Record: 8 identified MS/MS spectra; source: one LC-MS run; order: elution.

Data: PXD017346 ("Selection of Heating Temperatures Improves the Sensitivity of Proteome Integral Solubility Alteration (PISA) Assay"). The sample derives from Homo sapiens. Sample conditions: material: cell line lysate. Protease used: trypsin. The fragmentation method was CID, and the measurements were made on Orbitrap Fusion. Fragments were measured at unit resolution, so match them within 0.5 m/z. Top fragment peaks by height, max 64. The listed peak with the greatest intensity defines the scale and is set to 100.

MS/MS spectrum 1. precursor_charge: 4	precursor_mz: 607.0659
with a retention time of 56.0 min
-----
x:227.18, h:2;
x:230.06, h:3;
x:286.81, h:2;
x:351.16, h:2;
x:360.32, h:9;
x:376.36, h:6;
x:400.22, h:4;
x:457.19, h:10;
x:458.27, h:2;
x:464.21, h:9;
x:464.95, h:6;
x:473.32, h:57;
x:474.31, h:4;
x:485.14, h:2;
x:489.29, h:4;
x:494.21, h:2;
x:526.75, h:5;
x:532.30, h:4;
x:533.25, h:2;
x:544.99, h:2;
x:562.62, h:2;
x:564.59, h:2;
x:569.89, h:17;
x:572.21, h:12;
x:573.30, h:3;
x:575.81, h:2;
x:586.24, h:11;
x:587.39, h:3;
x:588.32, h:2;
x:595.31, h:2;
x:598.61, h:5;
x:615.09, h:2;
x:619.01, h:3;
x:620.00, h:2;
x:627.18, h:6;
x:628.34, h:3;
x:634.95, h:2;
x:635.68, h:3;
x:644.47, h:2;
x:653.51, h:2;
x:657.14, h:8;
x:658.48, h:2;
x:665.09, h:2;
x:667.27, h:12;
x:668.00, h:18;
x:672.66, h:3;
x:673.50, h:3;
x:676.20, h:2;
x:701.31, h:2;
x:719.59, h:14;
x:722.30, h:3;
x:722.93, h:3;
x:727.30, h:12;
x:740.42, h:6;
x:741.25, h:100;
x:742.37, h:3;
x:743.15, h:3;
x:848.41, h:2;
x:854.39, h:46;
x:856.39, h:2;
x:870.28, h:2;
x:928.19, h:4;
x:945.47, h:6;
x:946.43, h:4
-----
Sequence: (tmt)-ILYSHLVDYFPEFDGPQR, probability 0.99
Elemental formula: C112[13C]4H166N25[15N]O31; Share of listed intensity explained: 61%; Bond coverage: 8 of 17; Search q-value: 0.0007
Assigned peaks: 400.22 [y3 +PQR]; 457.19 [y4 +G]; 572.21 [y5 +D]; 719.59 [y6 +F]; 360.32 [y6++]; 848.41 [y7 +E]; 945.47 [y8 +P]; 473.32 [y8++]; 586.24 [b8++]; 667.27 [b9++ +Y]; 741.25 [b10++ +F]; 854.39 [b12++ +PE]; 701.31 [y6-H2O]; 458.27 [y4 isotope]; 573.30 [y5 isotope]; 946.43 [y8 isotope]

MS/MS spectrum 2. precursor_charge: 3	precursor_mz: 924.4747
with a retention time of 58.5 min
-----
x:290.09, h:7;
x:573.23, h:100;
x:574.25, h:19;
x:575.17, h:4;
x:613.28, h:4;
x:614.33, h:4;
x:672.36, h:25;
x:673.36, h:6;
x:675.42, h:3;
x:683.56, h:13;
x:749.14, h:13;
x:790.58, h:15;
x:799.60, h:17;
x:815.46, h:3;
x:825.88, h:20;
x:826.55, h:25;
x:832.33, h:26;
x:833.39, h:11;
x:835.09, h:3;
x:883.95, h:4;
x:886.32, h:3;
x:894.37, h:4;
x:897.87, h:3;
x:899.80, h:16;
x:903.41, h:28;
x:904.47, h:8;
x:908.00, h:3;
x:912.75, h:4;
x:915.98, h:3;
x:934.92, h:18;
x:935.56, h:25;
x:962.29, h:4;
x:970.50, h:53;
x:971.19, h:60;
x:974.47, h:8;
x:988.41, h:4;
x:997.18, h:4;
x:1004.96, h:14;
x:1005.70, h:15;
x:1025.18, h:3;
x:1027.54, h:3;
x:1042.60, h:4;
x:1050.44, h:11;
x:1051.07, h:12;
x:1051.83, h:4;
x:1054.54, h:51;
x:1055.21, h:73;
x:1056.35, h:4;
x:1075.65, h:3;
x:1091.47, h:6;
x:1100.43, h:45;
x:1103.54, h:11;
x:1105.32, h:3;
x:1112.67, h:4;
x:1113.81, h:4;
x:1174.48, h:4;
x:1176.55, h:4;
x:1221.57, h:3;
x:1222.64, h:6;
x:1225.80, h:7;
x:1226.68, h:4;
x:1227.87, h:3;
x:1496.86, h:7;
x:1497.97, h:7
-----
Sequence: (tmt)-APLSTLNGEISALTAEAAC(cam)VPADDR, probability 0.90
Elemental formula: C114[13C]4H196N31[15N]O42S; Share of listed intensity explained: 57%; Bond coverage: 11 of 24; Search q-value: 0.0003
Assigned peaks: 290.09 [y2 +DR]; 573.23 [y5 +PAD]; 672.36 [y6 +V]; 832.33 [y7 +C(cam)]; 903.41 [y8 +A]; 974.47 [y9 +A]; 1103.54 [y10 +E]; 1174.48 [y11 +A]; 1112.67 [b9]; 1225.80 [b10 +I]; 1496.86 [b13 +SAL]; 749.14 [b13++]; 799.60 [b14++ +T]; 835.09 [b15++ +A]; 899.80 [b16++ +E]; 934.92 [b17++ +A]; 970.50 [b18++ +A]; 1050.44 [b19++ +C(cam)]; 1100.43 [b20++ +V]; 683.56 [b12-H2O++]; 790.58 [b14-H2O++]; 825.88 [b15-H2O++]; 574.25 [y5 isotope]; 673.36 [y6 isotope]; 833.39 [y7 isotope]; 904.47 [y8 isotope]; 1226.68 [b10 isotope]; 1497.97 [b13 isotope]

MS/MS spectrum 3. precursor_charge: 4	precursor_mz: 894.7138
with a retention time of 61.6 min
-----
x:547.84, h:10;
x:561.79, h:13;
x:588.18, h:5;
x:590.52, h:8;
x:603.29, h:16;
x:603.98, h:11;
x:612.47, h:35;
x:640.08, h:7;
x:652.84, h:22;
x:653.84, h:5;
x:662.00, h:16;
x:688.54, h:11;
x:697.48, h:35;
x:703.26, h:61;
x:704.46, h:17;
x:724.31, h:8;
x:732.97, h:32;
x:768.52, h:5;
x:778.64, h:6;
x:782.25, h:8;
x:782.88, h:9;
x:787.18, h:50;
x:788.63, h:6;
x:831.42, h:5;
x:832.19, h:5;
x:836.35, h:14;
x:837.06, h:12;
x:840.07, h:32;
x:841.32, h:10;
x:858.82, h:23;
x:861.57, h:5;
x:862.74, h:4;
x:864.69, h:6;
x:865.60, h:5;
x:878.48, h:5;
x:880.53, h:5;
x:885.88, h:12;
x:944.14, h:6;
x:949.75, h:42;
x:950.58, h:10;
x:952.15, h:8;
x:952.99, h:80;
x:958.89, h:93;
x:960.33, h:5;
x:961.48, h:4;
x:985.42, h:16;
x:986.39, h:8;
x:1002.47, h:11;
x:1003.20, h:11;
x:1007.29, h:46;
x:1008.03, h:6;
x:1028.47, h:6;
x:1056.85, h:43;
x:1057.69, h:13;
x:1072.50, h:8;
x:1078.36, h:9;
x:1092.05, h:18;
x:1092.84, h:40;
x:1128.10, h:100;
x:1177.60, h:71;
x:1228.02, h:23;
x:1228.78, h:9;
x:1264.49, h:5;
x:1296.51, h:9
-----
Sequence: (tmt)-DNEDGPQHTVAAVDLLVPGVGELFGGGLREER, probability 0.90
Elemental formula: C152[13C]4H248N43[15N]O52; Share of listed intensity explained: 70%; Bond coverage: 12 of 31; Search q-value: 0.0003
Assigned peaks: 787.18 [y15++]; 836.35 [y16++ +V]; 949.75 [y18++ +LL]; 1007.29 [y19++ +D]; 1056.85 [y20++ +V]; 1092.05 [y21++ +A]; 1128.10 [y22++ +A]; 1177.60 [y23++ +V]; 1228.02 [y24++ +T]; 1296.51 [y25++ +H]; 864.69 [y25+++]; 958.89 [y28+++ +GPQ]; 588.18 [b3 +(tmt)-DNE]; 703.26 [b4 +D]; 985.42 [b7 +GPQ]; 561.79 [b8++ +H]; 612.47 [b9++ +T]; 662.00 [b10++ +V]; 697.48 [b11++ +A]; 732.97 [b12++ +A]; 840.07 [b14++ +VD]; 952.99 [b16++ +LL]; 944.14 [b16-H2O++]; 1002.47 [b17++ or y9-H2O]; 986.39 [b7 isotope]

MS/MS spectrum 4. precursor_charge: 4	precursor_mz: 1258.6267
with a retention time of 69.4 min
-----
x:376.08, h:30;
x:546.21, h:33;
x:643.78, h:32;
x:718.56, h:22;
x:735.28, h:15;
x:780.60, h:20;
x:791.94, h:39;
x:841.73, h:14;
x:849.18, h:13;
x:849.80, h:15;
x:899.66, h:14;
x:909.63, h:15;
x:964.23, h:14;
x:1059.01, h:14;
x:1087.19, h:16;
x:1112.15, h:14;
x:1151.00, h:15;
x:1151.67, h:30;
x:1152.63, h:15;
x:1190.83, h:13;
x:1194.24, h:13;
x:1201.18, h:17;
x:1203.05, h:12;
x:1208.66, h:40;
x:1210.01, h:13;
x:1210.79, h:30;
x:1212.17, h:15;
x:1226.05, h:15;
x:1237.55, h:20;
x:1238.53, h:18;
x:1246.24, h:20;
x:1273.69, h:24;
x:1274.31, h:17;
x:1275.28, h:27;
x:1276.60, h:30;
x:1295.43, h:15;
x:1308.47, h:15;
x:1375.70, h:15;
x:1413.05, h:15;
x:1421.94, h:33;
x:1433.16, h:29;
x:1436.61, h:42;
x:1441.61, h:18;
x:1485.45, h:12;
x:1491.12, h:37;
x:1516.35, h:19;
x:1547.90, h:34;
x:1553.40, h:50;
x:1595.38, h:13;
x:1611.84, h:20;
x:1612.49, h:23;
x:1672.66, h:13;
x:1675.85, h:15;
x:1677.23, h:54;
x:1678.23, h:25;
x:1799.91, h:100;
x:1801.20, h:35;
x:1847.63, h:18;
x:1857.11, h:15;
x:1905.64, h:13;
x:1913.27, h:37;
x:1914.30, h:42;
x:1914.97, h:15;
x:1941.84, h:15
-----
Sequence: (tmt)-TASIK(tmt)PEVALLDTQDMENMSDDDGWEFVNLGDQQSFGIK(tmt), probability 0.90
Elemental formula: C211[13C]12H347N50[15N]3O74S2; Share of listed intensity explained: 27%; Bond coverage: 14 of 38; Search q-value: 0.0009
Assigned peaks: 376.08 [y1 +K(tmt)]; 546.21 [y3 +GI]; 780.60 [y5 +SF]; 1151.67 [y8 +DQQ]; 1208.66 [y9 +G]; 718.56 [y11++ +NL]; 841.73 [y13++ +FV]; 1553.40 [y25++]; 735.28 [b10++]; 791.94 [b11++ +L]; 849.18 [b12++ +D]; 899.66 [b13++ +T]; 1151.00 [b17++]; 1273.69 [b19++ +NM]; 1675.85 [b26++]; 1914.97 [y32-H2O++]; 1152.63 [y8 isotope]

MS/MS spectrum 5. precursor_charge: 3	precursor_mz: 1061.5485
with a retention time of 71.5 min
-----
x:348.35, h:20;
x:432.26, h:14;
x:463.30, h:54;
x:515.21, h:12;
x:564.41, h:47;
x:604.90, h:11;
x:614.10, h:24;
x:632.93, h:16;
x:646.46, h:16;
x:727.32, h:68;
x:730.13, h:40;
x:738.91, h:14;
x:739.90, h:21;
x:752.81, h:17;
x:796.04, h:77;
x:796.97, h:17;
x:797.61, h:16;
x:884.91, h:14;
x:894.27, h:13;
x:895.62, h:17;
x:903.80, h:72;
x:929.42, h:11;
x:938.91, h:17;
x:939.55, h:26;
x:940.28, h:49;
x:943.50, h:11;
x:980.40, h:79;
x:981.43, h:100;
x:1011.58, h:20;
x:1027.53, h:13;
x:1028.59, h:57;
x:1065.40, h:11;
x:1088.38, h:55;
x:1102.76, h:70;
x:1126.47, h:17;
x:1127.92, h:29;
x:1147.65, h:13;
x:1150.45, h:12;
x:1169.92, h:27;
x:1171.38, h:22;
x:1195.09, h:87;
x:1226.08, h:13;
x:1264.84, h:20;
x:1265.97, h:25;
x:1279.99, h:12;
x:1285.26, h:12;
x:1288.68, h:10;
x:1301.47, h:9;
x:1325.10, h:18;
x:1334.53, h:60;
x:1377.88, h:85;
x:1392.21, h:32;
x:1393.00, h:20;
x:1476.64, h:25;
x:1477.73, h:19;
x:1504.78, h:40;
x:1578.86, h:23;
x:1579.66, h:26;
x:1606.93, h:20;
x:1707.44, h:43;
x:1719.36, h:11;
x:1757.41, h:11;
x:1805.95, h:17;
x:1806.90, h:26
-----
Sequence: (tmt)-AVDVLSELSYAPMTPDHFPSLFC(cam)K(tmt), probability 0.99
Elemental formula: C140[13C]8H226N30[15N]2O41S2; Share of listed intensity explained: 37%; Bond coverage: 12 of 23; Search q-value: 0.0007
Assigned peaks: 980.40 [y6]; 632.93 [y8++ +HF]; 1476.64 [y10 +PD]; 738.91 [y10++]; 1805.95 [y13 +PMT]; 903.80 [y13++]; 938.91 [y14++ +A]; 1285.26 [y20++]; 1334.53 [y21++ +V]; 1392.21 [y22++ +D]; 515.21 [b3 +(tmt)-AVD]; 614.10 [b4 +V]; 727.32 [b5 +L]; 943.50 [b7 +SE]; 1377.88 [b11]; 1028.59 [b17++]; 1150.45 [b19++ +FP]; 1011.58 [y15-H2O++]; 1288.68 [b10-H2O]; 564.41 [y7++ or y12-H2O+++]; 1477.73 [y10 isotope]

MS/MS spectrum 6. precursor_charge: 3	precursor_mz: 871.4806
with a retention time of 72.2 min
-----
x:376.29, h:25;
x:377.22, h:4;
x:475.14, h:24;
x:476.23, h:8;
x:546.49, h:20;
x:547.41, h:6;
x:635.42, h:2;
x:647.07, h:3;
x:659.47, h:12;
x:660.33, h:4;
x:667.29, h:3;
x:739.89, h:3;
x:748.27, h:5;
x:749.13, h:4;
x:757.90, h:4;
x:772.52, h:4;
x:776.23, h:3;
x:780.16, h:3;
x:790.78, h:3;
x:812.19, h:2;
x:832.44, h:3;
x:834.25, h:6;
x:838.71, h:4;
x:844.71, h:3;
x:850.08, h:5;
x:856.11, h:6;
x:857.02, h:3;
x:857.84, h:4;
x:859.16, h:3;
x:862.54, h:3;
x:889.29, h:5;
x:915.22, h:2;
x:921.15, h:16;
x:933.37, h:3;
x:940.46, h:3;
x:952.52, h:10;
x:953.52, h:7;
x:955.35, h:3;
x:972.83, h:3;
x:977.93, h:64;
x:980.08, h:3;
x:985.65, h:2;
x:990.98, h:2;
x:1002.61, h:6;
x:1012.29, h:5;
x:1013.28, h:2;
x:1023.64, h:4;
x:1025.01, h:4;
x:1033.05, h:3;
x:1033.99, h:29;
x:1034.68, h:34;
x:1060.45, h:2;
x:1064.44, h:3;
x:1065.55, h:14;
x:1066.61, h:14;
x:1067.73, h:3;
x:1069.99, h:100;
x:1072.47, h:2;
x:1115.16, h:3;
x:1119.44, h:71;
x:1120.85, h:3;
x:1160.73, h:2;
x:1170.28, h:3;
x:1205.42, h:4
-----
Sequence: (tmt)-EEFIGFLPYEADAEILAVK(tmt), probability 0.99
Elemental formula: C118[13C]8H192N22[15N]2O35; Share of listed intensity explained: 68%; Bond coverage: 7 of 18; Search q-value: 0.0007
Assigned peaks: 376.29 [y1 +K(tmt)]; 475.14 [y2 +V]; 546.49 [y3 +A]; 659.47 [y4 +L]; 772.52 [y5 +I]; 952.52 [b6]; 1065.55 [b7 +L]; 921.15 [b14++]; 977.93 [b15++ +I]; 1033.99 [b16++ +L]; 1069.99 [b17++ +A]; 1119.44 [b18++ +V]; 377.22 [y1 isotope]; 476.23 [y2 isotope]; 547.41 [y3 isotope]; 660.33 [y4 isotope]; 953.52 [b6 isotope]

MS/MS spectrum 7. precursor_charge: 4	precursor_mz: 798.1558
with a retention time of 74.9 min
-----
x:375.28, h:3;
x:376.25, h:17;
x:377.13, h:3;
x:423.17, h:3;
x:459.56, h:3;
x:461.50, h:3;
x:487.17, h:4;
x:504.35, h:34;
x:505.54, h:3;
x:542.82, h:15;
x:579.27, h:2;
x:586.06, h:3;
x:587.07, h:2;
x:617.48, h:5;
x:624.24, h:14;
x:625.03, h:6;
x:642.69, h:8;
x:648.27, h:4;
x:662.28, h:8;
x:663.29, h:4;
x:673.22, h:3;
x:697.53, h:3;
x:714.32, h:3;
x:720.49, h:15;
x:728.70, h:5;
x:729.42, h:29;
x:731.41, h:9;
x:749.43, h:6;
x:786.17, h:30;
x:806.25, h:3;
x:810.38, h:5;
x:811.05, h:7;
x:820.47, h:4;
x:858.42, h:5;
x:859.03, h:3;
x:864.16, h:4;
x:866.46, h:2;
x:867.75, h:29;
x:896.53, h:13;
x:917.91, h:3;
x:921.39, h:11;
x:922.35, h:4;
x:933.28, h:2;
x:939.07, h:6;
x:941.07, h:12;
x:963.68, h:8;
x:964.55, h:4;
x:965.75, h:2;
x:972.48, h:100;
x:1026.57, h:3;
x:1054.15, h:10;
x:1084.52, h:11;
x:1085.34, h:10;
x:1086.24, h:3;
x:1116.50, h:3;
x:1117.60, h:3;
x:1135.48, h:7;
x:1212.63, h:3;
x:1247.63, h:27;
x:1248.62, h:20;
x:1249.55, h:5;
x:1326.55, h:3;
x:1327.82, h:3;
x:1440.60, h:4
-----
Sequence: (tmt)-FDAVSGDYYPIIYFNDYWNLQK(tmt), probability 0.99
Elemental formula: C148[13C]8H215N29[15N]2O41; Share of listed intensity explained: 70%; Bond coverage: 14 of 21; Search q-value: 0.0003
Assigned peaks: 376.25 [y1 +K(tmt)]; 504.35 [y2 +Q]; 617.48 [y3 +L]; 731.41 [y4 +N]; 810.38 [y10++]; 972.48 [y13++ +PII]; 662.28 [b4]; 749.43 [b5 +S]; 806.25 [b6 +G]; 921.39 [b7 +D]; 1084.52 [b8 +Y]; 542.82 [b8++]; 1247.63 [b9 +Y]; 624.24 [b9++]; 729.42 [b11++ +PI]; 786.17 [b12++ +I]; 867.75 [b13++ +Y]; 941.07 [b14++ +F]; 1326.55 [b10-H2O]; 720.49 [b11-H2O++]; 505.54 [y2 isotope]; 663.29 [b4 isotope]; 922.35 [b7 isotope]; 1248.62 [b9 isotope]

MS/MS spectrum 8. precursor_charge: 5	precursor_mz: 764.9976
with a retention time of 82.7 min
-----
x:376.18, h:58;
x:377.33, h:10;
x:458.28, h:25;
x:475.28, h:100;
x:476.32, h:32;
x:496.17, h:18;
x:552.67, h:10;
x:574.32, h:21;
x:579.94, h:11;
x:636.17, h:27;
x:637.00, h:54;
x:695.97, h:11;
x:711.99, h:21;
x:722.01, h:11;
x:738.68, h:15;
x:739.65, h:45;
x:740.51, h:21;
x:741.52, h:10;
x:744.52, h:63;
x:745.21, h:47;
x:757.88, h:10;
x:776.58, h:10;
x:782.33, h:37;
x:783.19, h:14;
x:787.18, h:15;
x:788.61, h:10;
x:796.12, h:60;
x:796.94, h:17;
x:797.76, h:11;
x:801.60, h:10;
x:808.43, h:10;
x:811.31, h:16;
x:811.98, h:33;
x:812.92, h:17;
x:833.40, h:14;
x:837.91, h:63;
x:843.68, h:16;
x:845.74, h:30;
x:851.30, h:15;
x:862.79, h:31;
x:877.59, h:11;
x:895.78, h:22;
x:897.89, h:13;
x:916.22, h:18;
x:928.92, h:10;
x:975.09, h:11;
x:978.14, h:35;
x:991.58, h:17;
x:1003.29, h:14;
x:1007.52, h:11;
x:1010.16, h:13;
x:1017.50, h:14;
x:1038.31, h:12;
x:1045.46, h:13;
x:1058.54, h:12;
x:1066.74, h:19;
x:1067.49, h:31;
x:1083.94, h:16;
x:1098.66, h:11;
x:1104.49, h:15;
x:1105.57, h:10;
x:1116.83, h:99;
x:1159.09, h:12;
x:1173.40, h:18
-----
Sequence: (tmt)-DLPQTMDQIQDQFNDLVISDGSSLEDLVVK(tmt), probability 0.90
Elemental formula: C160[13C]8H272N38[15N]2O58S; Share of listed intensity explained: 26%; Bond coverage: 8 of 29; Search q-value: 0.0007
Assigned peaks: 376.18 [y1 +K(tmt)]; 475.28 [y2 +V]; 574.32 [y3 +V]; 695.97 [y11++]; 739.65 [y12++ +S]; 796.12 [y13++ +I]; 1010.16 [b15++]; 1066.74 [b16++ +L]; 458.28 [b2 or y2-NH3]; 377.33 [y1 isotope]; 476.32 [y2 isotope]